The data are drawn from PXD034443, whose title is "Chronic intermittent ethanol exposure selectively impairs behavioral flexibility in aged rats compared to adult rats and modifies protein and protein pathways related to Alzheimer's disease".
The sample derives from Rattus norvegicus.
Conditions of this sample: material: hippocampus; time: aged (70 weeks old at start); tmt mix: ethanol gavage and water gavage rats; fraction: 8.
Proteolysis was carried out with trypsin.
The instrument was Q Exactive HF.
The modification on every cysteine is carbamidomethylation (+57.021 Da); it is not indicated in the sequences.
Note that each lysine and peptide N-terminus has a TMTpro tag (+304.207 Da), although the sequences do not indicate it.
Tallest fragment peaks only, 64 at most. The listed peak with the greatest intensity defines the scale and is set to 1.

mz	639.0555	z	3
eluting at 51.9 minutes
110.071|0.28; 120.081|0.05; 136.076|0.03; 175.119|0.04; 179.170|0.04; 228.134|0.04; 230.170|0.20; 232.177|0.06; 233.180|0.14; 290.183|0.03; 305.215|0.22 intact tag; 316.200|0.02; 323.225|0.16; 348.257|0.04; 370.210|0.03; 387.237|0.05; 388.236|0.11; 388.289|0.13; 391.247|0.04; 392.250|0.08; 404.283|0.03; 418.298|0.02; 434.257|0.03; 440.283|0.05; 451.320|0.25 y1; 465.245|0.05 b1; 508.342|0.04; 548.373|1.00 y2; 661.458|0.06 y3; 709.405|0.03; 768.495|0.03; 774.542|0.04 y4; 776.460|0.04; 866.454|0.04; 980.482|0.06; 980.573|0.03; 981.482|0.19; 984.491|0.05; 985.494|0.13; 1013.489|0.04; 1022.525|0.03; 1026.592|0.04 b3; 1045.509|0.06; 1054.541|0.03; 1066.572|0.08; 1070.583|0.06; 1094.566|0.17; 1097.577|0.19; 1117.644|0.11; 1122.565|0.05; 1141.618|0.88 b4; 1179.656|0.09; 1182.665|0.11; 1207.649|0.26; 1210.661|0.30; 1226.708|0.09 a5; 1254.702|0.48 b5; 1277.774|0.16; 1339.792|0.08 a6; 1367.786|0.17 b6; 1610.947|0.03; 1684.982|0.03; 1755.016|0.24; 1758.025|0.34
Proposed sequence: CKEDLIPK
Assignment confidence: 99%
Next best: none in contention
Chemical formula: C67[13C]21H150N14[15N]6O23S
Monoisotopic mass: 1914.1430 Da
Error: +0.9 ppm
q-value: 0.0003
Measured neutral mass: 1914.145 Da